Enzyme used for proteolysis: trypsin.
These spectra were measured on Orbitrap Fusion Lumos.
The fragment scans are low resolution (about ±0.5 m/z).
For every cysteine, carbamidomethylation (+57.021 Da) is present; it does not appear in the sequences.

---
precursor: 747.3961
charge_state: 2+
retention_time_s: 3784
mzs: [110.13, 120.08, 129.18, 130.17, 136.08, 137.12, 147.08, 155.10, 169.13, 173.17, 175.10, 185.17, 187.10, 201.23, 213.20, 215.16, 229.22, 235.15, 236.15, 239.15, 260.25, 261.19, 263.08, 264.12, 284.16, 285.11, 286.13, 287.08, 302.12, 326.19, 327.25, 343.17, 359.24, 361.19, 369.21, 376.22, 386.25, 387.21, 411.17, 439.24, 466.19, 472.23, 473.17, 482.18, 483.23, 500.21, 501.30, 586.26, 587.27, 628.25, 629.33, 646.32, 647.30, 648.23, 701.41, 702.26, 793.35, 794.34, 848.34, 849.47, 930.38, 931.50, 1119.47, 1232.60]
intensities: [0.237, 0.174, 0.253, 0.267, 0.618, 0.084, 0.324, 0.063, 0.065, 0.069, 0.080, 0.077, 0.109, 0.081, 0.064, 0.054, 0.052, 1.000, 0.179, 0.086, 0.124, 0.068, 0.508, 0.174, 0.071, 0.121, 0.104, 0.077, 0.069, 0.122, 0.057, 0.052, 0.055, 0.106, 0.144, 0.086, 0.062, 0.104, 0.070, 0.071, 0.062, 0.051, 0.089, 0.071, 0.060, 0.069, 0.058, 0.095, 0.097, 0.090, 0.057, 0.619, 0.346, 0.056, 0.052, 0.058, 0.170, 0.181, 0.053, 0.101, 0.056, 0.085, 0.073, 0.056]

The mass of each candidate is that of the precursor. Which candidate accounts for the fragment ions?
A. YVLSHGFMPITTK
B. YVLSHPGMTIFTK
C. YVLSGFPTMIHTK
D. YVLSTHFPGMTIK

Which one? D, YVLSTHFPGMTIK. Matched fragment ions of the b and y series: 3 for A, 3 for B, 4 for C and 13 for D.

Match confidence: confident, 99%
Marked peaks: 110.13 -> imm H, 120.08 -> imm F, 147.08 -> y1, 235.15 -> a2, 260.25 -> y2, 263.08 -> b2, 343.17 -> y3-H2O, 361.19 -> y3, 376.22 -> b3, 473.17 -> b8^2+, 628.25 -> y6-H2O, 646.32 -> y6, 647.30 -> y6 isotope, 701.41 -> b6, 793.35 -> y7, 848.34 -> b7, 930.38 -> y8